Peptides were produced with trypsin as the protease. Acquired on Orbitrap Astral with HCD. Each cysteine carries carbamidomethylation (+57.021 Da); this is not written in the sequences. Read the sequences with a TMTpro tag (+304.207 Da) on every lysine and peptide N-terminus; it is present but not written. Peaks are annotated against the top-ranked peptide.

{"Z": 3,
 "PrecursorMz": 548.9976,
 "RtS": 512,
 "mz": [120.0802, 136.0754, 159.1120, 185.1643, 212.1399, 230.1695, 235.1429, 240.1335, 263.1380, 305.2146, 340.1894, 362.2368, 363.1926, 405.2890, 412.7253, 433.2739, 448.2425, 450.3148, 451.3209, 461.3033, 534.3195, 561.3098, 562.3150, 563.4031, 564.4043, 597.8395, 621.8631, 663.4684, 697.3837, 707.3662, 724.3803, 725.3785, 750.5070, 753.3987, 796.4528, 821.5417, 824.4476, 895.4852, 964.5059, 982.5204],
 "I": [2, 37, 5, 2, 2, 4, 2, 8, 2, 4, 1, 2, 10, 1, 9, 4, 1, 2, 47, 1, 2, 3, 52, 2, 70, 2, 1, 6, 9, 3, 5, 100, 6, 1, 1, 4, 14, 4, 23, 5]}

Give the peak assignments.
451.3209  y1+ +K
564.4043  y2+ +L
663.4684  y3+ +V
750.5070  y4+ +S
821.5417  y5+ +A
362.2368  b1+ +G
433.2739  b2+ +A
562.3150  b3+ +E
725.3785  b4+ +Y
824.4476  b5+ +V
895.4852  b6+ +A
982.5204  b7+ +S
707.3662  b4-H2O+
964.5059  b7-H2O+
534.3195  a3+
697.3837  a4+
796.4528  a5+
235.1429  internal YV-CO
263.1380  internal YV
136.0754  imm. Y
305.2146  whole tag

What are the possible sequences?
GAEYVASVLK
Confidence in the match: 99%

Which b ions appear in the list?
b1, b2, b3, b4, b5, b6 and b7.

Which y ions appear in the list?
y1, y2, y3, y4 and y5.